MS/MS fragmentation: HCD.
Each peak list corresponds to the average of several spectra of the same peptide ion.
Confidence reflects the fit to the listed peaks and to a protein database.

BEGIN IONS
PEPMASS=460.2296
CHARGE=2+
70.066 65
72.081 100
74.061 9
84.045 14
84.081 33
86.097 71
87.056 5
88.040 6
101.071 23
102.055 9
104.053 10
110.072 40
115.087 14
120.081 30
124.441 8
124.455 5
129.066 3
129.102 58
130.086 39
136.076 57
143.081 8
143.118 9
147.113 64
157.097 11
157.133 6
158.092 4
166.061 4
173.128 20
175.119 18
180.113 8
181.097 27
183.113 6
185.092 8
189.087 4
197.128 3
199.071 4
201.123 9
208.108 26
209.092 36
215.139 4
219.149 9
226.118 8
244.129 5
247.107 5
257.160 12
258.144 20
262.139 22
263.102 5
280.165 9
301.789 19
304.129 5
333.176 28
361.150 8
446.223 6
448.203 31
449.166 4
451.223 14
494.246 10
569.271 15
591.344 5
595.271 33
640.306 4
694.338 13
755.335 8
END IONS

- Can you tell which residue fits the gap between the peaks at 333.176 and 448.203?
  Taking the difference yields 115.027, in agreement with aspartate (D), residue mass 115.027.

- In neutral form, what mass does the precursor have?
  By the relation M = (m/z − 1.00728) × 2, M is 918.445 Da.

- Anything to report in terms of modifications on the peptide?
  No modification to report.

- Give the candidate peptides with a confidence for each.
  QPVFDADK
Chance of being right: 99%

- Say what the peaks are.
  y1 147.11, y2 262.14, y3 333.18, y4 448.20, y5 595.27, y6 694.34, b2 226.12, y1-H2O 129.10, y1-NH3 130.09, y2-H2O 244.13, b2-H2O 208.11, b2-NH3 209.09, b5-H2O 569.27, b6-H2O 640.31, b7-H2O 755.34, a1 101.07, parent-H2O++ 451.22, int. PV 197.13, int. FD 263.10, int. FDAD 449.17, imm. P 70.07, imm. V 72.08, imm. Q-NH3 84.05, imm. K-NH3 84.08, imm. D 88.04, imm. F 120.08

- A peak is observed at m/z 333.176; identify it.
  m/z 333.176 represents y3, namely the last 3 residues (ADK), charge 1+.

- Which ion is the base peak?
  The ion observed at m/z 72.081 is imm. V. It represents the immonium ion of valine.

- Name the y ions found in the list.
  y1, y2, y3, y4, y5 and y6.

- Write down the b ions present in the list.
  b2.